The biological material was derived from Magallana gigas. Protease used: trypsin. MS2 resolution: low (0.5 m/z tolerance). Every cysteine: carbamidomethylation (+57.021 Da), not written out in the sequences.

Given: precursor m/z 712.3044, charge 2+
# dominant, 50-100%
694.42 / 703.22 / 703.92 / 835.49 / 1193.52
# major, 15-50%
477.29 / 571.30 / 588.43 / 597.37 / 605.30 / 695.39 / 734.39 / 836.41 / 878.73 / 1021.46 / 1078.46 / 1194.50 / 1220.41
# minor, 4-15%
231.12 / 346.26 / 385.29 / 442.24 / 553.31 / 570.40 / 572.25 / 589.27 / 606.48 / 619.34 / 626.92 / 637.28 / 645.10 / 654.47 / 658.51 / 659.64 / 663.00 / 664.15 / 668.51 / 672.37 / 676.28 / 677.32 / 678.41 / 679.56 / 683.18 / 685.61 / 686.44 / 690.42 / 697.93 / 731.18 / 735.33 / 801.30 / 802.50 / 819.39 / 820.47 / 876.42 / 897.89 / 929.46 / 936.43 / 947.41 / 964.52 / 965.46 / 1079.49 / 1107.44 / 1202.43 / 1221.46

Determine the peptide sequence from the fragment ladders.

The neutral mass is 1422.594 Da for the 2+ precursor at m/z 712.3044.

y series, reading in from the C-terminus, initial value water plus a proton (19.018):
y? 477.29: +458.27 = an unresolved gap
y? 605.30: +128.01 = K/Q
y? 734.39: +129.09 = E
y? 835.49: +101.10 = T
y? 964.52: +129.03 = E
y? 1021.46: +56.94 = G
y? 1078.46: +57.00 = G
y? 1193.52: +115.06 = D
From the last y ion up to MH+: 230.08 = tentatively D + D, or E + T, or M + V, order unknown

Stepping through the b ions from the N-terminus, beginning from a proton (1.007):
b2 231.12: +230.11 = tentatively D + D, or E + T, or M + V, order unknown
b3 346.26: +115.14 = D
b? 690.42: +344.16 = an unresolved gap
b? 819.39: +128.97 = E
b? 947.41: +128.02 = K/Q
b? 1107.44: +160.03 = C(+57.02)
b? 1220.41: +112.97 = L/I
What remains between the final b ion and the whole peptide (MH+, less water)? 185.18 = tentatively A + N, or G + K/Q, order unknown

These steps get as far as <230.11>DGGETE(K/Q)CL<185.18>, leaving the gaps open. Mass does not tell L from I, so L stands for either.

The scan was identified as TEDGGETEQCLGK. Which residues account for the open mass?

The gap of 230.11 is TE, calculated 230.090.
The gap of 185.18 is GK, calculated 185.116.
Its calculated mass is 1422.593 Da, and the precursor gives 1422.594.

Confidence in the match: 0.99
Identified fragments:
  477.29 y(4)
  605.30 y(5)
  734.39 y(6)
  835.49 y(7)
  964.52 y(8)
  1021.46 y(9)
  1078.46 y(10)
  1193.52 y(11)
  597.37 y(11)^2+
  231.12 b(2)
  346.26 b(3)
  690.42 b(7)
  819.39 b(8)
  947.41 b(9)
  1107.44 b(10)
  1220.41 b(11)
  385.29 b(4)-H2O
  442.24 b(5)-H2O
  571.30 b(6)-H2O
  672.37 b(7)-H2O
  801.30 b(8)-H2O
  929.46 b(9)-H2O
  1202.43 b(11)-H2O
  588.43 y(11)-H2O^2+ or y(5)-NH3
  703.22 parent-H2O^2+
  606.48 y(5) isotope
  735.33 y(6) isotope
  820.47 b(8) isotope
  836.41 y(7) isotope
  965.46 y(8) isotope
  1079.49 y(10) isotope
  1194.50 y(11) isotope
  1221.46 b(11) isotope